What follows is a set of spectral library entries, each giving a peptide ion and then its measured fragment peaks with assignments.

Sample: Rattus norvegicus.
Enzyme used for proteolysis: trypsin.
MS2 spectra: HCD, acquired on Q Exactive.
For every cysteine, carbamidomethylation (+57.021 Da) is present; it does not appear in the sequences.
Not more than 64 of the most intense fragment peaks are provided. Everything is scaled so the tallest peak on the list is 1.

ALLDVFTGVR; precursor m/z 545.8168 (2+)
143.118=0.135
147.113=0.106
155.081=0.074
157.133=1.000 <a2>
158.092=0.084 <y1-NH3>
159.091=0.279
175.119=0.397 <y1>
183.113=0.097
185.129=0.750 <b2>
185.165=0.590
187.108=0.059 <internal DV-CO>
187.144=0.083
199.181=0.084
201.124=0.170 <internal LD-CO>
212.372=0.119
213.160=0.204
215.104=0.070 <internal DV>
215.139=0.066
226.156=0.059
229.119=0.181 <internal LD>
244.165=0.075
245.129=0.058
253.092=0.058
286.140=0.134
289.351=0.057
298.213=0.085 <b3>
300.802=0.124
314.179=0.069 <y3-NH3>
317.219=0.145
328.188=0.101 <internal LDV>
331.207=0.128 <y3>
369.223=0.172
399.228=0.071
413.235=0.109 <b4>
432.256=0.277 <y4>
483.266=0.077
562.302=0.077 <y5-NH3>
573.337=0.084
579.325=0.691 <y5>
584.314=0.065
663.386=0.057
678.389=0.492 <y6>
693.358=0.128
764.390=0.104
793.421=0.877 <y7>
812.423=0.096
861.403=0.077
878.439=0.337
879.428=0.164
906.504=0.845 <y8>
991.538=0.066
Match probability: 99%

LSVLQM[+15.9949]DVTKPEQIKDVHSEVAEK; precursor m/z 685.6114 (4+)
147.113=0.587 <y1>
159.113=0.464 <internal SV-CO>
173.129=0.842 <a2>
175.119=0.420
183.113=0.231 <b2-H2O>
185.165=0.730 <internal VL-CO>
187.108=0.432 <internal SV>
195.077=0.181
199.180=0.273
201.124=1.000 <b2>
213.160=0.427 <internal VL>
227.103=0.243 <internal PE>
227.176=0.221
228.134=0.202
230.150=0.231 <internal TK>
242.150=0.460 <internal LQ>
258.145=0.201 <y2-H2O>
276.156=0.176 <y2>
282.181=0.988 <b3-H2O>
300.191=0.381 <b3>
347.191=0.275 <y3>
449.735=0.178 <y8^2+>
451.253=0.203
486.291=0.195
562.318=0.568
629.319=0.177
662.330=0.513 <y6>
663.322=0.203
675.394=0.389
687.333=0.174
733.700=0.180 <y19^3+>
749.376=0.213
749.720=0.192
755.386=0.202
770.381=0.191
770.716=0.441
776.392=0.202 <y20^3+>
776.721=0.353 <y20^3+ 13C>
799.393=0.451 <y7>
800.401=0.588
801.394=0.204
804.914=0.619 <y14^2+>
814.086=0.367 <y21^3+>
814.420=0.707 <y21^3+ 13C>
815.396=0.490
847.107=0.180 <y22^3+>
868.957=0.191 <y15^2+>
876.120=0.225 <y23^3+>
898.463=0.280 <y8>
899.446=0.301
901.485=0.239
919.480=0.282 <y16^2+>
928.474=0.389
929.456=0.195
942.491=0.176
1013.492=0.522 <y9>
1026.524=0.206 <y18^2+>
1027.033=0.348 <y18^2+ 13C>
1031.529=0.251
1100.049=0.356 <y19^2+>
1136.478=0.194
1141.574=0.315 <y10>
1160.590=0.410
1608.798=0.204 <y14>
Match probability: 99%

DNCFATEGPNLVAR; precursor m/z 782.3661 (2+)
147.113=0.113
158.093=0.046 <y1-NH3>
175.119=0.206 <y1>
185.056=0.043
186.088=0.039
201.124=0.044
212.067=0.066 <b2-H2O>
217.098=0.106
229.094=0.038
230.077=0.245 <b2>
240.136=0.041
245.094=0.048
246.156=0.161 <y2>
247.104=0.176
252.108=0.040
260.197=0.072
262.119=0.210
275.080=0.036 <internal NC>
276.157=0.037
280.112=0.142 <internal CF-CO>
282.073=0.077
299.098=0.386
300.812=0.057
308.107=0.072 <internal CF>
333.155=0.051
345.226=0.112 <y3>
347.195=0.051
362.113=0.066 <a3>
373.081=0.059 <b3-NH3>
379.144=0.087 <internal CFA>
390.108=0.441 <b3>
401.146=0.038
429.143=0.042
446.163=0.149
458.308=0.035 <y4>
490.288=0.054
505.192=0.062
523.202=0.042
537.173=0.040 <b4>
608.212=0.045 <b5>
669.404=0.265 <y6>
726.425=1.000 <y7>
764.394=0.114
773.369=0.041
837.462=0.042 <y8-H2O>
839.357=0.037
855.467=0.393 <y8>
956.307=0.046
956.516=0.754 <y9>
985.432=0.058
986.430=0.080
1009.537=0.090 <y10-H2O>
1027.553=0.728 <y10>
1040.501=0.047
1115.480=0.050
1156.616=0.047 <y11-H2O>
1166.494=0.050
1174.620=0.417 <y11>
1229.513=0.039
1230.500=0.073
1237.548=0.051
1300.533=0.047
1301.544=0.076 <b12-NH3>
1334.641=0.035 <y12>
Match probability: 99%